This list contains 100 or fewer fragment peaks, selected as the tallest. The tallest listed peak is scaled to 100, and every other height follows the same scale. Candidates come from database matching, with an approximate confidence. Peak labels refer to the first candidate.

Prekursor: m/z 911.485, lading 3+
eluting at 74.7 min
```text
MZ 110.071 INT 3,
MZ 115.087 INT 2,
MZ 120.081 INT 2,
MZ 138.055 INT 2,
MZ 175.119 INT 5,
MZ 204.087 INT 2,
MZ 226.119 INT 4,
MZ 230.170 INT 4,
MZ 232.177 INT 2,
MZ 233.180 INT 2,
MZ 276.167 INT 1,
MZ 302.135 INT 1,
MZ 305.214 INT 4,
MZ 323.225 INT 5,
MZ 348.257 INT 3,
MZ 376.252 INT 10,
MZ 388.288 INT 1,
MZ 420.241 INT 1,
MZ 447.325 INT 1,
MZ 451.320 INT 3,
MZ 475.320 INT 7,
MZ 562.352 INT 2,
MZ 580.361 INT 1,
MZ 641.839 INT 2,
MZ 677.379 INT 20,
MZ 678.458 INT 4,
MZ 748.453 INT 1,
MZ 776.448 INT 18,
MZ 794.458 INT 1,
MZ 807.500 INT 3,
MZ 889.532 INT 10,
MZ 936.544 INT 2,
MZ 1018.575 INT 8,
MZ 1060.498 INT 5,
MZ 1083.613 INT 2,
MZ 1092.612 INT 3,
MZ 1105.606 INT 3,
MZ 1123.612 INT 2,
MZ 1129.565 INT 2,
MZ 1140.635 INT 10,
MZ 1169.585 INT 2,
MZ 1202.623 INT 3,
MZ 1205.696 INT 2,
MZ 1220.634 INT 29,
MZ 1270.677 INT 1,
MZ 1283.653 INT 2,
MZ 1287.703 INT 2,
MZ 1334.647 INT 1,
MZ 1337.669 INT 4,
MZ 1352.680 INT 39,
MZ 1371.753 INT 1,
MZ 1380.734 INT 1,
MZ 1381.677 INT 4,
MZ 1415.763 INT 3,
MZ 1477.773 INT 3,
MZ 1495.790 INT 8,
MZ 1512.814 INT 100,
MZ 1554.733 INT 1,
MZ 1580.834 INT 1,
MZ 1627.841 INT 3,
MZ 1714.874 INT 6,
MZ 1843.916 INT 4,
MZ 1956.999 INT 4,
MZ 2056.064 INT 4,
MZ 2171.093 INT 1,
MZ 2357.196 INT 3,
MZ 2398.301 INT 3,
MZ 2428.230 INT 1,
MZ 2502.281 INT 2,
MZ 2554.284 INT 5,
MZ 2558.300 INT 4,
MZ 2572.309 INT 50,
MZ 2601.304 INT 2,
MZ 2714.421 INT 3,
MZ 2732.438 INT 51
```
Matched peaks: 175.119 (y1+ +R), 678.458 (y3+ +AK(+304.21)), 807.500 (y4+ +E), 936.544 (y5+ +E), 1083.613 (y6+ +F), 1140.635 (y7+ +G), 1287.703 (y8+ +F), 1415.763 (y9+ +Q), 1512.814 (y10+ +P), 1627.841 (y11+ +D), 1714.874 (y12+ +S), 1843.916 (y13+ +E), 1956.999 (y14+ +L), 2056.064 (y15+ +V), 2171.093 (y16+ +D), 1129.565 (y17++ +S), 2357.196 (y18+ +V), 376.252 (b1+ +(+304.21)-A), 475.320 (b2+ +V), 562.352 (b3+ +S), 677.379 (b4+ +D), 776.448 (b5+ +V), 889.532 (b6+ +L), 1018.575 (b7+ +E), 1105.606 (b8+ +S), 1220.634 (b9+ +D), 1123.612 (y7-NH3+), 1270.677 (y8-NH3+), 1495.790 (y10-NH3+), 1202.623 (b9-H2O+), 348.257 (a1+), 447.325 (a2+), 748.453 (a5+), 2732.438 (precursor+), 226.119 (internal-PQ), 302.135 (internal-VSD), 120.081 (imm. F), 305.214 (intact tag)
Assignment: (+304.21)-AVSDVLESDPQFGFEEAK(+304.21)R (99%)
Mods: a TMTpro tag on the N-terminus and a TMTpro tag on K18
Molecular formula: C109[13C]14H192N26[15N]4O39
Monoisotopic mass: 2731.4314 Da
Bonds covered: 17 of 18
Species: Rattus norvegicus
Residues the ladder does not order: A17-K18

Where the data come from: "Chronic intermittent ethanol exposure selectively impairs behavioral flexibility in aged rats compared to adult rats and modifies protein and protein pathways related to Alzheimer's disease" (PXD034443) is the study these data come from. Taxonomy: Rattus norvegicus. Sample details: material: hippocampus; time: aged (70 weeks old at start); tmt mix: ethanol gavage and water gavage rats; fraction: 19. Peptides were produced with trypsin as the protease. The instrument was Q Exactive HF.